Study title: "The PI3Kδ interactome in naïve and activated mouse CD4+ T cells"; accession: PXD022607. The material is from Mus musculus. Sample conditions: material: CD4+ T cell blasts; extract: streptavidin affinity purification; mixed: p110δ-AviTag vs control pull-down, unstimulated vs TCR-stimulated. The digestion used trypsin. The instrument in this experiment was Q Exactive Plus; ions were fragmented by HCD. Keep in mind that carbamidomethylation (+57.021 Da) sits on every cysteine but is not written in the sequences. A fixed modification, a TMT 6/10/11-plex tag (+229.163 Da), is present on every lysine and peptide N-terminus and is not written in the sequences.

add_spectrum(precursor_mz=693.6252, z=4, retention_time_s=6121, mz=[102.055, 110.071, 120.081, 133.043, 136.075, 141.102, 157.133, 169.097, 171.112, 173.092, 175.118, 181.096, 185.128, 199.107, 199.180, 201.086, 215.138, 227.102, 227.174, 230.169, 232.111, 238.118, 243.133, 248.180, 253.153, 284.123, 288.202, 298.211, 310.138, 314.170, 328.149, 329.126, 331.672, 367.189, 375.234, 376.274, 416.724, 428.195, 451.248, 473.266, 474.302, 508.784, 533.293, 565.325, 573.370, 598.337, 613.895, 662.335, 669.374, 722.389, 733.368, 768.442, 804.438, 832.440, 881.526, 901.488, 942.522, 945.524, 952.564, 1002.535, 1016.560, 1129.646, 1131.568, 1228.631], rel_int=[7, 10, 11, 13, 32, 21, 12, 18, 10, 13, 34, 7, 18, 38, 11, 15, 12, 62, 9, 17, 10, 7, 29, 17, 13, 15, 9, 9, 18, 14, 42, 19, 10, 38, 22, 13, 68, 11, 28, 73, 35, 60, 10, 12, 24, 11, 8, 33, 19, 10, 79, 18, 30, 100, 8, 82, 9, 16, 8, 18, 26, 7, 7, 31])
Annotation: 175.118 = y1 +R | 288.202 = y2 +L | 375.234 = y3 +S | 474.302 = y4 +V | 573.370 = y5 +V | 804.438 = y7 +AC | 901.488 = y8 +P | 451.248 = y8++ | 1002.535 = y9 +T | 1131.568 = y10 +E | 1228.631 = y11 +P | 533.293 = b3 +M[Oxidation]GV | 662.335 = b4 +E | 733.368 = b5 +A | 832.440 = b6 +V | 945.524 = b7 +I | 1016.560 = b8 +A | 1129.646 = b9 +L | 598.337 = b4-CH4SO | 669.374 = b5-CH4SO | 768.442 = b6-CH4SO | 881.526 = b7-CH4SO | 952.564 = b8-CH4SO | 298.211 = internal IAL | 310.138 = internal TPE-H2O | 314.170 = internal LEA | 328.149 = internal TPE | 329.126 = internal PAC | 428.195 = internal PACV | 102.055 = immonium E | 133.043 = immonium C(cam) | 230.169 = intact tag
Best hit: M[Oxidation]GVEAVIALLEATPETPACVVSLR (99%)
Modified residues: oxidation on M1 | Elemental formula: C118[13C]4H208N29[15N]O38S2 | Precursor mass error: -3.4 ppm | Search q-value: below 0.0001 | Protein's organism: Mus musculus | Order not fixed by the main ion series: M1-V3, L10-T13, A18-C19